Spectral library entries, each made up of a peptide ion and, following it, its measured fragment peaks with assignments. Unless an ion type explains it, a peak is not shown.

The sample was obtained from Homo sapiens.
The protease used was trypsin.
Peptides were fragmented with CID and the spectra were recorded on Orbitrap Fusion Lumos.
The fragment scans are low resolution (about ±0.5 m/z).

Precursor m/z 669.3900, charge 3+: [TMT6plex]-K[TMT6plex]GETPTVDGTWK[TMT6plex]
(376.26, 14) = y1+
(387.30, 16) = b3++
(437.76, 20) = b4++
(536.84, 31) = b6++
(562.32, 27) = y2+
(563.38, 5) = y2+ M+1
(566.88, 7) = y8++
(577.38, 8) = b7-H2O++
(586.33, 21) = b7++
(617.47, 3) = y9++
(643.95, 100) = b8++
(720.44, 51) = y4+
(721.37, 6) = y4+ M+1
(722.97, 20) = b10++
(773.46, 6) = b3+
(815.89, 6) = b11++
(835.40, 26) = y5+
(836.37, 6) = y5+ M+1
(874.54, 9) = b4+
(916.53, 5) = y6-H2O+
(934.42, 7) = y6+
(1132.60, 11) = y8+
(1133.63, 3) = y8+ M+1
(1286.67, 4) = b8+
Posterior probability: 0.99

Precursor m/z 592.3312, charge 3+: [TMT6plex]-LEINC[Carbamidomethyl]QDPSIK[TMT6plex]
(337.43, 100) = y4++
(376.26, 82) = y1+
(377.23, 23) = y1+ M+1
(394.94, 17) = y5++
(430.53, 14) = b5++
(459.04, 5) = y6++
(472.31, 9) = b2+
(473.30, 4) = b2+ M+1
(489.34, 21) = y2+
(490.36, 8) = y2+ M+1
(494.48, 13) = b6++
(539.12, 11) = y7++
(552.10, 81) = b7++
(576.39, 13) = y3+
(585.32, 10) = b3+
(586.51, 16) = precursor-H2O+++
(655.41, 6) = y4-H2O+
(673.45, 63) = y4+
(699.44, 14) = b4+
(700.69, 42) = b10++
(788.43, 13) = y5+
(859.41, 7) = b5+
(987.47, 7) = b6+
(1102.48, 26) = b7+
Posterior probability: 0.99

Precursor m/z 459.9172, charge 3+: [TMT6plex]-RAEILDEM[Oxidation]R
(293.66, 14) = b3++
(322.12, 28) = y2+
(451.09, 23) = y3+
(453.90, 24) = precursor-H2O+++
(464.33, 21) = b6++
(528.80, 100) = b7++
Posterior probability: 0.99

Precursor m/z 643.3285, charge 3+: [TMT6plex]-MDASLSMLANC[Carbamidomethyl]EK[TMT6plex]
(376.28, 45) = y1+
(377.32, 4) = y1+ M+1
(390.23, 13) = y4++
(408.72, 9) = b6-H2O++
(474.17, 35) = b7-H2O++
(482.31, 6) = y6++
(483.14, 20) = b7++
(505.31, 52) = y2+
(506.27, 6) = y2+ M+1
(539.71, 88) = b8++
(566.26, 4) = b9-H2O++
(575.34, 100) = b9++
(632.35, 11) = b10++
(634.25, 5) = b4+
(665.31, 28) = y3+
(666.31, 4) = y3+ M+1
(712.41, 80) = b11++
(747.33, 9) = b5+
(762.31, 21) = y4-NH3+
(763.36, 3) = y4-NH3+ M+1
(776.96, 12) = b12++
(779.39, 48) = y4+
(780.36, 6) = y4+ M+1
(816.36, 10) = b6-H2O+
(833.39, 22) = y5-NH3+
(850.43, 22) = y5+
(851.39, 3) = y5+ M+1
(946.50, 4) = y6-NH3+
(965.49, 25) = b7+
(966.45, 6) = b7+ M+1
(1078.51, 18) = b8+
(1149.57, 15) = b9+
(1150.60, 4) = b9+ M+1
Posterior probability: 0.99

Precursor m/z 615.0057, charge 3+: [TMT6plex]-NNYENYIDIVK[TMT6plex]
(376.29, 57) = y1+
(377.25, 5) = y1+ M+1
(408.83, 2) = y5++
(475.35, 72) = y2+
(476.29, 7) = y2+ M+1
(490.29, 3) = y6++
(514.27, 37) = b6++
(570.85, 43) = b7++
(588.46, 11) = y3+
(589.53, 2) = y3+ M+1
(628.34, 34) = b8++
(684.95, 100) = b9++
(703.42, 31) = y4+
(704.45, 5) = y4+ M+1
(734.45, 90) = b10++
(816.53, 3) = y5+
(864.35, 7) = b5+
(1027.41, 14) = b6+
(1028.42, 2) = b6+ M+1
(1140.54, 2) = b7+
(1255.48, 17) = b8+
(1256.47, 4) = b8+ M+1
Posterior probability: 0.99